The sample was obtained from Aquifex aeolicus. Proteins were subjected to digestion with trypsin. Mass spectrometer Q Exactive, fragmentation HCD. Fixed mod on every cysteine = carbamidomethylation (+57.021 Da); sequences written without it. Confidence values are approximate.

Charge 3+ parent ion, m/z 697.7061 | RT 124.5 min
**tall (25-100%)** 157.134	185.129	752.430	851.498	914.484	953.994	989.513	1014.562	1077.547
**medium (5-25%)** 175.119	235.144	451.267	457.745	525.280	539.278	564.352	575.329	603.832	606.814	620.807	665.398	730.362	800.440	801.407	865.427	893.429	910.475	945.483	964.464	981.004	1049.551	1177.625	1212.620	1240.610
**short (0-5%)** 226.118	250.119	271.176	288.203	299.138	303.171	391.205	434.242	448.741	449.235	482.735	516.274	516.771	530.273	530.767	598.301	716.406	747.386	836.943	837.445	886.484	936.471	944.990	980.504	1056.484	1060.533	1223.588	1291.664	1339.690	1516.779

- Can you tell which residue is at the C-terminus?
  The residue is arginine (R).

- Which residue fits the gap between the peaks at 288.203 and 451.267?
  The separation is 163.064, consistent with tyrosine (Y) at residue mass 163.063.

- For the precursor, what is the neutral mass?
  (m/z − 1.00728) × 3 = 2090.096 Da.

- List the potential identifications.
  LASFRPQNYYVSTLYLR
Posterior probability: 99%

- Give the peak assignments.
  a2 157.134, y1 175.119, b2 185.129, PQ internal 226.118, y2-NH3 271.176, y2 288.203, y3-NH3 434.242, b8-H2O++ 448.741, b8-NH3++ 449.235, y3 451.267, b8++ 457.745, b9-H2O++ 530.273, b9-NH3++ 530.767, b9++ 539.278, y4 564.352, b5 575.329, b10++ 620.807, y5 665.398, y6 752.430, b7 800.440, y13++ 836.943, y13++ M+1 837.445, y7 851.498, a8 886.484, y14++ 910.475, b8 914.484, y15-H2O++ 944.990, y15-NH3++ 945.483, y15++ 953.994, y16-H2O++ 980.504, y16-NH3++ 981.004, y16++ 989.513, y8 1014.562, a9 1049.551, b9 1077.547, y9 1177.625, a10 1212.620, b10-NH3 1223.588, b10 1240.610, y10 1291.664, b11 1339.690, y12 1516.779